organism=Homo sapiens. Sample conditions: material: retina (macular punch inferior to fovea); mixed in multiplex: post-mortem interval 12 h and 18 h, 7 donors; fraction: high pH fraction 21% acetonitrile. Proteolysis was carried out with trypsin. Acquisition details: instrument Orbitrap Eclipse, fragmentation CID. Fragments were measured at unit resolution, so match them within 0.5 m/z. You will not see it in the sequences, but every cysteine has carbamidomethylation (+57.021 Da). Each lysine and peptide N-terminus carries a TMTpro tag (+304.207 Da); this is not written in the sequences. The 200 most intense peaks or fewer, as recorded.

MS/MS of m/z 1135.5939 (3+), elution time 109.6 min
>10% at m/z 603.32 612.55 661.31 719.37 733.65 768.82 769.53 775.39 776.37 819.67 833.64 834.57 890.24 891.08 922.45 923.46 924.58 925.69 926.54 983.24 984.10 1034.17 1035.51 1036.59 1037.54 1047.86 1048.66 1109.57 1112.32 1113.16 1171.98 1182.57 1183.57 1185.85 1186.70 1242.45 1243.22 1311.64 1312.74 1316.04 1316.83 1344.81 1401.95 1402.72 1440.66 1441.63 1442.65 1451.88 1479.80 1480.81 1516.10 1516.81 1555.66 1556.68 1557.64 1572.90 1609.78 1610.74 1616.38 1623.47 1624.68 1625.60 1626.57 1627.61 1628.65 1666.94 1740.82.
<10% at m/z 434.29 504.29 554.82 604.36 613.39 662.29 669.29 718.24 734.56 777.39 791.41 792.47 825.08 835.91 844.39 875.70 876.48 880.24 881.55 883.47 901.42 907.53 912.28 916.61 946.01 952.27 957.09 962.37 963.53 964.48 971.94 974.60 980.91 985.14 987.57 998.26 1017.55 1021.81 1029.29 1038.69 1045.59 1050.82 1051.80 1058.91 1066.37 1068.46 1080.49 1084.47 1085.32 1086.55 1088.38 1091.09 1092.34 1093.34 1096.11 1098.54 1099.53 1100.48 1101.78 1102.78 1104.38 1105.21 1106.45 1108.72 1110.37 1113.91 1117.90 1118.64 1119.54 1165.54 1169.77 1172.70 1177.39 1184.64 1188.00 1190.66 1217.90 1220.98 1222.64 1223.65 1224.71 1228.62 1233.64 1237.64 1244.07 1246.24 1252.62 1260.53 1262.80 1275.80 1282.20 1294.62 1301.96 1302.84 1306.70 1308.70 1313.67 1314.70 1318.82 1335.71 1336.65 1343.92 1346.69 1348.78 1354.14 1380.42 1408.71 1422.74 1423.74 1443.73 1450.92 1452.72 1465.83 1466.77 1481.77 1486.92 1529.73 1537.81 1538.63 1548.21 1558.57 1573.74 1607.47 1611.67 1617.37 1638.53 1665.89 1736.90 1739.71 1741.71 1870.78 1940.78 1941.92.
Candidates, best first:
#1 EKLEDLEAELADEEFLFGDVELSR 0.99
Modified residues: only the fixed ones
Share of listed intensity explained: 48%
Bonds covered: 17 of 23
Precursor neutral mass: 3403.760 Da
Order taken from the database: K2-E4, L6-E7, A8-E9, L22-R24
Identified fragments: b1 434.29, y4 504.29, y5 603.32, y5 iso1 604.36, b5(2+) 612.55, y6 718.24, b7(2+) 733.65, y7 775.39, y7 iso1 776.37, b9(2+) 833.64, b10(2+) 890.24, y8 922.45, y8 iso1 923.46, b11(2+) 925.69, b12(2+) 983.24, y9 1035.51, y9 iso1 1036.59, b13(2+) 1047.86, b4 1108.72, b14(2+) 1112.32, y10 1182.57, b15(2+) 1185.85, b5 1223.65, b16(2+) 1242.45, y11 1311.64, b17(2+) 1316.04, b19(2+) 1401.95, y12 1440.66, b7 1465.83, b7 iso1 1466.77, b21(2+) 1516.10, y13 1555.66, y13 iso1 1556.68, y14 1626.57, y14 iso1 1627.61, b9 1665.89, y15 1739.71